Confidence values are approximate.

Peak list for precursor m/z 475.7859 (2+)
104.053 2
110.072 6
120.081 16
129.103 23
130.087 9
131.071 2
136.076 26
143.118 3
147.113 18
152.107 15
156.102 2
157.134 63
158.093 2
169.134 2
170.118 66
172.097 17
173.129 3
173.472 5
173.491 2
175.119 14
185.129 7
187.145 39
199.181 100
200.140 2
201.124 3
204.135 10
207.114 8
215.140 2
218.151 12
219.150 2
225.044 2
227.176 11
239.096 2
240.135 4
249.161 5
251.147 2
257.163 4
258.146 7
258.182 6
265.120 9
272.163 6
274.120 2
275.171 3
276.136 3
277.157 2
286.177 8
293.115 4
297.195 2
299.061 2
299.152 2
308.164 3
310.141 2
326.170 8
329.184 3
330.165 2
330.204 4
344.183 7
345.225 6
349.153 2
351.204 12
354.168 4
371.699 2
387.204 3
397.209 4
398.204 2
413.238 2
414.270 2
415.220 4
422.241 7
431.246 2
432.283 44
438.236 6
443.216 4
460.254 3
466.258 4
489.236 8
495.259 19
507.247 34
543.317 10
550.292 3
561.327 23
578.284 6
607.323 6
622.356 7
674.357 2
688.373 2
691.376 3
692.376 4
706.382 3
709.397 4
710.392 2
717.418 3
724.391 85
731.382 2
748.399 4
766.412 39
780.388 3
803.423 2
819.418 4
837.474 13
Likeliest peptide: LIYEK[hydroxyisobutyryl]AK
Confidence: 0.90
Modifications: hydroxyisobutyrylation on K5 | Molecular formula: C45H75N9O13 | Monoisotopic mass: 949.5484 Da | Mass error: +9.3 ppm | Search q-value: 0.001 | Organism: Mus musculus | Measured neutral mass: 949.557 Da | Order taken from the database: none
Peak annotations: y1 = 147.113, y2 = 218.151, y3 = 432.283, y4 = 561.327, y5 = 724.391, y6 = 837.474, b2 = 227.176, y1-H2O = 129.103, y1-NH3 = 130.087, y2-H2O = 200.140, y2-NH3 = 201.124, y3-H2O = 414.270, y4-H2O = 543.317, y4-H2O++ = 272.163, y5-H2O = 706.382, a2 = 199.181, int EK[hydroxyisobutyryl]A-H2O = 397.209, int EK[hydroxyisobutyryl]A = 415.220, int YEK[hydroxyisobutyryl]-H2O = 489.236, int YEK[hydroxyisobutyryl] = 507.247, int YEK[hydroxyisobutyryl]A = 578.284, immonium Y = 136.076

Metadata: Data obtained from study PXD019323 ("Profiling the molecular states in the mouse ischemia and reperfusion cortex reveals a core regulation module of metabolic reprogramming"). The sample under study is from Mus musculus. The study examines how lactate accumulating during the ischemia stage of ischemic stroke affects brain injury through protein lysine lactylation. Label-free proteome and lactylproteome profiling compared mouse ischemic cortex from sham mice, mice after 6 h ischemia, and mice after 1.5 h ischemia plus 24 h reperfusion, with three replicates per group. The proteins had been digested by trypsin. The mass spectrometer used was Q Exactive Plus, with HCD as the fragmentation method.